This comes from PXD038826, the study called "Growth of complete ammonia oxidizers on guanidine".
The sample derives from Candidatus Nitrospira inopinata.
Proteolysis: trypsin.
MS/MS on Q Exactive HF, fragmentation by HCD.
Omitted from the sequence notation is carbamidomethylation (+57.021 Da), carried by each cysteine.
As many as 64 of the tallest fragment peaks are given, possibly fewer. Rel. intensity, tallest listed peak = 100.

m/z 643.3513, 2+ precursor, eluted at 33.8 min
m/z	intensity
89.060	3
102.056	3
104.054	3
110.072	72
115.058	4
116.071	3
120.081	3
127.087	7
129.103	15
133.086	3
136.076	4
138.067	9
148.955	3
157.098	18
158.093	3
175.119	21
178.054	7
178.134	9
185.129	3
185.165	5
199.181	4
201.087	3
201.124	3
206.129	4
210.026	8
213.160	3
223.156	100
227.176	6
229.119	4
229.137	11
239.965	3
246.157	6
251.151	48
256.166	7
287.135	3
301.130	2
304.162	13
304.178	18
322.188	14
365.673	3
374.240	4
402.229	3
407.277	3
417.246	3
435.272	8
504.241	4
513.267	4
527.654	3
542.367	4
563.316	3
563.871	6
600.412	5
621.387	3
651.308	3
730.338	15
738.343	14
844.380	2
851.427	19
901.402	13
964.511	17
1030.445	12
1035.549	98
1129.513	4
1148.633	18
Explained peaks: 175.119 [y1 +R] | 304.162 [y2 +E] | 504.241 [y4 +AE] | 651.308 [y5 +F] | 738.343 [y6 +S] | 851.427 [y7 +I] | 964.511 [y8 +I] | 1035.549 [y9 +A] | 1148.633 [y10 +I] | 251.151 [b2 +HI] | 322.188 [b3 +A] | 435.272 [b4 +I] | 158.093 [y1-17] | 287.135 [y2-17] | 304.178 [b3-18] | 223.156 [a2] | 407.277 [a4] | 185.129 [int IA] | 199.181 [int II-28] | 201.087 [int AE] | 201.124 [int IS] | 227.176 [int II] | 102.056 [Imm-E] | 110.072 [Imm-H] | 120.081 [Imm-F]
Call: HIAIISFAEER
Conf.: near certain, 99%
Modifications: none | Formula: C58H92N16O17 | Bonds covered: 9 of 10 | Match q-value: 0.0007 | Measured neutral mass: 1284.688 Da | Stretches of unproven order: A8-E9